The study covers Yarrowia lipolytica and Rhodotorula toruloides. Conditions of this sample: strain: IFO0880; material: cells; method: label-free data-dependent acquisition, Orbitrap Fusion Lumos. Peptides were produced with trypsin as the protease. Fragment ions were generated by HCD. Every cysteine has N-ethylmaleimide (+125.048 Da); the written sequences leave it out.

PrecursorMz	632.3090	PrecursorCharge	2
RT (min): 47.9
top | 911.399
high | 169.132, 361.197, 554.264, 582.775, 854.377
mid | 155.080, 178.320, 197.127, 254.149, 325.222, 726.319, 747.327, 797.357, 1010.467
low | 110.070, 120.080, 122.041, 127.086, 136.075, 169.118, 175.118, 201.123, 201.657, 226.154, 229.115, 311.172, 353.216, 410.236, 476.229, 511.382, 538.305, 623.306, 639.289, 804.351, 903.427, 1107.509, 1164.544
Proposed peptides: {"VGPVGGASYDWR": "confident, 99%"}
Modified residues: none
Molecular formula: C57H82N16O17
Theoretical neutral mass: 1262.6044 Da
Matched intensity: 91%
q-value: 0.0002
Order taken from the database: none
Interpreted peaks: 175.118 (y1 +R), 361.197 (y2 +W), 476.229 (y3 +D), 639.289 (y4 +Y), 726.319 (y5 +S), 797.357 (y6 +A), 854.377 (y7 +G), 911.399 (y8 +G), 1010.467 (y9 +V), 1107.509 (y10 +P), 554.264 (y10++), 1164.544 (y11 +G), 582.775 (y11++), 254.149 (b3 +VGP), 353.216 (b4 +V), 410.236 (b5 +G), 538.305 (b7 +GA), 903.427 (b10 +SYD), 226.154 (a3), 325.222 (a4), 623.306 (parent-H2O++), 127.086 (int(GP-CO)), 155.080 (int(GP)), 169.132 (int(PV-CO)), 197.127 (int(PV)), 311.172 (int(GPVG)), 136.075 (imm. Y)